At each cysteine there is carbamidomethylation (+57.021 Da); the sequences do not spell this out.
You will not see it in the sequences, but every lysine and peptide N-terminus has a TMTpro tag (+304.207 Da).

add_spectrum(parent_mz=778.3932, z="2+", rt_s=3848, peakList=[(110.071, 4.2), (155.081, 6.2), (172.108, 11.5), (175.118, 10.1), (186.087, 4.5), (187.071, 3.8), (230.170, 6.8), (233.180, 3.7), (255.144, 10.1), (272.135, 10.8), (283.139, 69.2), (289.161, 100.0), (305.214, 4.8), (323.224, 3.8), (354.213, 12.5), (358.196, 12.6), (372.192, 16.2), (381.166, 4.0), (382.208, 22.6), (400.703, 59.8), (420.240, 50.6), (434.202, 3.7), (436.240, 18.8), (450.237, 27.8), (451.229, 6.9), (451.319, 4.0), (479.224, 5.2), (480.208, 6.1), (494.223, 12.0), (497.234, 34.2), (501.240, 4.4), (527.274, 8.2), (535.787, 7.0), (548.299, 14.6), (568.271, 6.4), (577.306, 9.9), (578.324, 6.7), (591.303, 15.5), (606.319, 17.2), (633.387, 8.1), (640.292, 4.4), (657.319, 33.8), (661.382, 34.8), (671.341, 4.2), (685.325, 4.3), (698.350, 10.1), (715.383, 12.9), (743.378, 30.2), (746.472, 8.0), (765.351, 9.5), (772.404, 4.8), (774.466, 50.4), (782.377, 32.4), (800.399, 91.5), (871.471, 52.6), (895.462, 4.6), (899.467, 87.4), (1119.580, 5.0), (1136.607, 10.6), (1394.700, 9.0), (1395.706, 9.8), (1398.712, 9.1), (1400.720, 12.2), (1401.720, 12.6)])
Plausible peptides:
1) DWHGVPGQVDAA (99%)
Theoretical neutral mass: 1554.7751 Da | Error: -2.1 ppm | Bonds covered: 8 of 11 | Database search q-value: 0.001 | Protein: Vitronectin (VTN, P04004) | Neutral mass: 1554.772 Da | Stretches of unproven order: P6-G7, V9-D10
Ion assignments:
m/z 110.071: Imm-H
m/z 283.139: int PGQ
m/z 305.214: whole tag
m/z 381.166: int WHG
m/z 382.208: int VPGQ
m/z 420.240: b1
m/z 497.234: int PGQVD
m/z 527.274: b7^2
m/z 568.271: int PGQVDA
m/z 578.324: a2
m/z 591.303: b8^2
m/z 606.319: b2
m/z 640.292: y7-NH3
m/z 657.319: y7
m/z 698.350: b10^2
m/z 715.383: a3
m/z 743.378: b3
m/z 772.404: a4
m/z 800.399: b4
m/z 871.471: a5
m/z 899.467: b5
m/z 1395.706: b10

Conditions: The analysed material came from Homo sapiens. Digestion protease: trypsin. Run on Orbitrap Exploris 480, fragmented with HCD.